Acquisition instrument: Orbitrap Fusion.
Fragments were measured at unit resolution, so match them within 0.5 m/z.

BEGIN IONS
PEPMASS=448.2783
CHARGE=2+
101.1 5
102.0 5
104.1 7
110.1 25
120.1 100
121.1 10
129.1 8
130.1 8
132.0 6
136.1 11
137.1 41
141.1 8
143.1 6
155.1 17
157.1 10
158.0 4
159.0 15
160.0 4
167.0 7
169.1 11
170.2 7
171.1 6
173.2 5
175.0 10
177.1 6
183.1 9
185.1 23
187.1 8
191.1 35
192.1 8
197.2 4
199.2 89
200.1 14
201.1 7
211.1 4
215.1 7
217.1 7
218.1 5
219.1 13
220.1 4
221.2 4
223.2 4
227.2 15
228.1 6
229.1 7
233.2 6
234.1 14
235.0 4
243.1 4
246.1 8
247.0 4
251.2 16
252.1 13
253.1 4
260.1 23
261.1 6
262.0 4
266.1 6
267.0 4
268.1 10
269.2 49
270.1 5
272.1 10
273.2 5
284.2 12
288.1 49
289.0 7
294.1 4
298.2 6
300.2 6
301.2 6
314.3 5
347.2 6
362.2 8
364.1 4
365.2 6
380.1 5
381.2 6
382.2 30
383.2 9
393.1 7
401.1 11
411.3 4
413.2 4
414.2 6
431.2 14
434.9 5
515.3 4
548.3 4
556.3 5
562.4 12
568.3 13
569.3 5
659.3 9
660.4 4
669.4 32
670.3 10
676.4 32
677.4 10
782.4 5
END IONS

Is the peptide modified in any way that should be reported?
Yes. To be listed: a heavy SILAC label on K7.

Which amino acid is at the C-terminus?
K, that is, lysine.

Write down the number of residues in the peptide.
Residue count: 7.

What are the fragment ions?
155.1 y1+ +K[+8.0142], 269.2 y2+ +N, 382.2 y3+ +L, 568.3 y4+ +W, 669.4 y5+ +T, 782.4 y6+ +I, 227.2 b2+ +LI, 137.1 y1-H2O+, 251.2 y2-H2O+, 365.2 y3-NH3+, 199.2 a2+, 300.2 a3+, 159.0 imm W, 383.2 y3+ 13C, 569.3 y4+ 13C, 670.3 y5+ 13C

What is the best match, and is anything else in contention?
- LITWLNK[+8.0142] (99%)